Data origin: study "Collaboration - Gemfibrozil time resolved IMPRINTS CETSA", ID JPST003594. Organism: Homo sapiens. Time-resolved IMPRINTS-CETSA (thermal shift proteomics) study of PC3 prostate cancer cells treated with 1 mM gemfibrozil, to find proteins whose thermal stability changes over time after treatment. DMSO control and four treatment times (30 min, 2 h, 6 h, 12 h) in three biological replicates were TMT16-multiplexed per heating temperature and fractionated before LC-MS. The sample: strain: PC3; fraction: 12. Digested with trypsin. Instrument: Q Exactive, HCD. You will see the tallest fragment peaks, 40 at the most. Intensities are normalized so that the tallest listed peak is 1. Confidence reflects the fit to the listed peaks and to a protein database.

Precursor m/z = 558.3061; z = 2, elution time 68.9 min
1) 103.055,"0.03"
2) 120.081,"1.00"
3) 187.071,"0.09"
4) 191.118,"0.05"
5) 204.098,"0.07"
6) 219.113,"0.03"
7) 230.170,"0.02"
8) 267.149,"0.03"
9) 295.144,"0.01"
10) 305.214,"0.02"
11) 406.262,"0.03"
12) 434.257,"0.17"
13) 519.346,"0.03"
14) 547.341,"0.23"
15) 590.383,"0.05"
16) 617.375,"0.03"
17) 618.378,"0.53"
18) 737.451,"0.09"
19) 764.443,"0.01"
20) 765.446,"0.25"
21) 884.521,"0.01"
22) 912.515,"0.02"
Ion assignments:
120.081	F immonium
618.378	b3
765.446	b4
547.341	b2
434.257	b1
187.071	y2-17
737.451	a4
204.098	y2
590.383	a3
191.118	internal AF-28
406.262	a1
267.149	internal FF-28
219.113	internal AF
519.346	a2
305.214	intact tag
912.515	b5
884.521	a5
295.144	internal FF
Proposed peptides:
#1 [TMTpro]-ELAFFAN | fairly high, 95%
Modifications: a TMTpro tag on the N-terminus; Chemical formula: C47[13C]7H79N9[15N]2O14; Source protein: Isocitrate dehydrogenase [NADP] cytoplasmic (IDH1, O75874); Residues: 351-357; Precursor neutral mass: 1114.598 Da; Residues the ladder does not order: A6-N7